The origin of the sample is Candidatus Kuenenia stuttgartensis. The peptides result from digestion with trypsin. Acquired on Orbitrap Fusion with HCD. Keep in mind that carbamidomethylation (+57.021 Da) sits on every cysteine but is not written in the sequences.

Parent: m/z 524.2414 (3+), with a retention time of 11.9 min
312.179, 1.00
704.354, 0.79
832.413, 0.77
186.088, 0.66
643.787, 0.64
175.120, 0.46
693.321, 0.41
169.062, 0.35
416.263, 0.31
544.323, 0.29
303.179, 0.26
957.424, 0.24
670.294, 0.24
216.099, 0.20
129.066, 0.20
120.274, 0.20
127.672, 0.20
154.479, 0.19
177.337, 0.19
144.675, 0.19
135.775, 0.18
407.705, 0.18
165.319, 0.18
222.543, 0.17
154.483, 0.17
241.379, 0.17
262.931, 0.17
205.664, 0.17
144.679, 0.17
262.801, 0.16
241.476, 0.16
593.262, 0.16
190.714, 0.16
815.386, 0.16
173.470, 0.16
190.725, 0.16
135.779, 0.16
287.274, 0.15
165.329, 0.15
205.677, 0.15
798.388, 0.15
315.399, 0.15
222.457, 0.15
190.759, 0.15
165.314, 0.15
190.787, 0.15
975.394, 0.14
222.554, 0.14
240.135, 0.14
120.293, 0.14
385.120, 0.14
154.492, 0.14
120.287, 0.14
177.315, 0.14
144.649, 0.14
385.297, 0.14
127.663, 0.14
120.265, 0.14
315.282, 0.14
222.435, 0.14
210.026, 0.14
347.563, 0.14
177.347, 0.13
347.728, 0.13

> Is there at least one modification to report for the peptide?
The answer is no.

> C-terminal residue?
It is arginine (R).

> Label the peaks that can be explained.
169.062 → b2-NH3
175.120 → y1
186.088 → b2
312.179 → y2
593.262 → y9²⁺
643.787 → y10²⁺
670.294 → y5
693.321 → y11²⁺
798.388 → y6

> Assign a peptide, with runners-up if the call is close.
GQVTEEEKENDHR - firm

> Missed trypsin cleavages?
1: after K8.